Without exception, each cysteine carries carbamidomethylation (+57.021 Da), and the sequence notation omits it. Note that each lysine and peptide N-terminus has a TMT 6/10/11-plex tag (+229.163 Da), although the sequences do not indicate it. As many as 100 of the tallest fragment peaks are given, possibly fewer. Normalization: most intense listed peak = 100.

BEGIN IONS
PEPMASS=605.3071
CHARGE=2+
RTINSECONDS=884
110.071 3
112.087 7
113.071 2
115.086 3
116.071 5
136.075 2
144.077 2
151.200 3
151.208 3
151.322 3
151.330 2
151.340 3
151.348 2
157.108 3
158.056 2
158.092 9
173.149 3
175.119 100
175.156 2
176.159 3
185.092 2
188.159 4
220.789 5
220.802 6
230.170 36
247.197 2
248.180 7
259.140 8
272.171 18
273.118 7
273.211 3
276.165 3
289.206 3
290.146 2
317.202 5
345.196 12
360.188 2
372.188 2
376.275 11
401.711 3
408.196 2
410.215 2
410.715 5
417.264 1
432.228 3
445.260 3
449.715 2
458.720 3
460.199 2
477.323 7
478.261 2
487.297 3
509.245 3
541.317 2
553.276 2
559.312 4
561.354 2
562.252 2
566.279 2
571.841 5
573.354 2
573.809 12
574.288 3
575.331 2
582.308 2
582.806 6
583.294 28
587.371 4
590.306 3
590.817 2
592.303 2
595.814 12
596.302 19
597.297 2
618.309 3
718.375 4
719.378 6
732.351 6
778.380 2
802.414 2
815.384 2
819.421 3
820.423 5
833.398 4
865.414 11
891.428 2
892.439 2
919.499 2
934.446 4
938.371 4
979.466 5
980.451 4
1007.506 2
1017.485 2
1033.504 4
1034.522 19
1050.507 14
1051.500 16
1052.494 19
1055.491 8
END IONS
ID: DSWNTTTR
Confidence: very high
Close rivals: none
Modified residues: only the fixed ones | Monoisotopic mass: 1208.5989 Da | Error: +0.7 ppm | Bonds covered: 7 of 7 | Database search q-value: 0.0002 | Protein's organism: Oceanidesulfovibrio marinus | Neutral mass: 1208.600 Da | Residues whose order the peaks leave open: none
Annotation: 175.119 = y1, 276.165 = y2, 478.261 = y4, 592.303 = y5, 778.380 = y6, 865.414 = y7, 345.196 = b1, 432.228 = b2, 618.309 = b3, 732.351 = b4, 833.398 = b5, 934.446 = b6, 157.108 = y1-H2O, 158.092 = y1-NH3, 259.140 = y2-NH3, 360.188 = y3-NH3, 574.288 = y5-H2O, 815.384 = b5-H2O, 1017.485 = b7-H2O, 317.202 = a1, 596.302 = parent-H2O²⁺, 112.087 = imm. R-NH3, 230.170 = tag ion

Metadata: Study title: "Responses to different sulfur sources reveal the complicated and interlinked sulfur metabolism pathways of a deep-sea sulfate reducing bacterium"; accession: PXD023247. Derived from Oceanidesulfovibrio marinus. The peptides come from proteins digested with trypsin. Instrument: Q Exactive Plus; fragmentation: HCD.